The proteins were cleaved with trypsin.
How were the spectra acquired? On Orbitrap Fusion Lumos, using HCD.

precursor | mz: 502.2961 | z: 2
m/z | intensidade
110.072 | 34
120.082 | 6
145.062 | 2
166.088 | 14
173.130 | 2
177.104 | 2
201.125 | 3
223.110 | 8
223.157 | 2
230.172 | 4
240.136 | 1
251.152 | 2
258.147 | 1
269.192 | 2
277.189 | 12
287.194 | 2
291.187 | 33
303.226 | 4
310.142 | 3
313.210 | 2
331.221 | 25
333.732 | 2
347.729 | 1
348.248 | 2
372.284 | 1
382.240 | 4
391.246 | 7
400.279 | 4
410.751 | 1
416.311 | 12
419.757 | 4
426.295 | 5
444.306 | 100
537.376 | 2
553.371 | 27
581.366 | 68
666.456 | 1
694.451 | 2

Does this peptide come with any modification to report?
Yes, this peptide carries a TMT 6/10/11-plex tag on the N-terminus.

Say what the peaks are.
[(110.072, "imm(H)"), (120.082, "imm(F)"), (145.062, "int. SG"), (166.088, "y1"), (173.130, "int. IS-28"), (201.125, "int. IS"), (223.110, "y2"), (223.157, "int. LH-28"), (230.172, "whole tag"), (240.136, "int. ISG-18"), (251.152, "int. LH"), (258.147, "int. ISG"), (303.226, "a1"), (310.142, "y3"), (331.221, "b1"), (347.729, "b4^2"), (382.240, "b5-18^2"), (391.246, "b5^2"), (410.751, "b6-18^2"), (416.311, "a2"), (419.757, "b6^2"), (426.295, "b2-18"), (444.306, "b2"), (553.371, "a3"), (581.366, "b3"), (666.456, "a4"), (694.451, "b4")]

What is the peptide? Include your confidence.
(tmt)-TLHISGF 98%

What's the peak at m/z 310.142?
The m/z 310.142 peak is y3, meaning the last 3 residues (SGF), charge 1+.

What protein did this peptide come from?
Aminotransferase (Dhaf_2403, B8FTJ7), residues 226 to 232.